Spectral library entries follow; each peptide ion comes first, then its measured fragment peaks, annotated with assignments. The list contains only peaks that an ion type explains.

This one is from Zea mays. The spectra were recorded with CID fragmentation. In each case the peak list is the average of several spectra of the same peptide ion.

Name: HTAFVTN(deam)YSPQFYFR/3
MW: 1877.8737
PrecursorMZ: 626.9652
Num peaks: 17
429.213 27 y6++
457.209 19 b4+
472.726 21 y7++
485.245 14 y3+
538.270 10 b5-H2O+
556.278 40 b5+
632.311 42 y4+
639.311 16 b6-H2O+
640.323 10 b6-H2O+ 13C
657.326 31 b6+
760.367 36 y5+
772.351 39 b7+
857.419 100 y6+
917.398 9 b8-H2O+
935.418 26 b8+
944.450 46 y7+
1022.442 22 b9+
How sure: 0.99

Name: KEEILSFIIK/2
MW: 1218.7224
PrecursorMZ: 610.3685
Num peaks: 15
372.178 20 int EEI
373.271 44 y3+
520.333 21 y4+
601.848 33 prec-NH3++
602.339 46 prec-NH3++ 13C
607.380 33 y5+
682.374 47 b6-H2O+
720.453 100 y6+
819.455 26 a7+
829.404 44 b7-H2O+
847.445 72 b7+
960.497 50 b8+
962.589 53 y8+
963.578 23 y8+ 13C
1091.623 60 y9+
How sure: 0.99

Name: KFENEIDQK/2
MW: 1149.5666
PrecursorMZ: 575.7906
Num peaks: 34
257.156 12 y2-H2O+
258.140 18 y2-NH3+
275.165 15 y2+
373.130 5 int ENE
373.167 4 y3-NH3+
390.191 15 y3+
405.209 8 b3+
472.194 7 int NEID
502.221 9 b4-NH3+
503.274 15 y4+
519.244 6 b4+
520.196 9 int FENE
566.775 13 prec-H2O++
567.269 44 prec-NH3++
620.297 5 a5+
631.264 11 b5-NH3+
632.315 9 y5+
648.288 23 b5+
729.324 7 y6-NH3+
733.381 6 a6+
734.375 4 a6+ 13C
743.362 4 b6-H2O+
744.344 7 b6-NH3+
746.357 26 y6+
761.372 21 b6+
857.384 9 y7-H2O+
858.385 13 b7-H2O+
859.373 13 b7-NH3+
875.398 53 y7+
876.398 100 b7+
987.435 6 b8-NH3+
1004.455 17 b8+
1005.445 15 y8-NH3+
1022.464 58 y8+
How sure: 0.99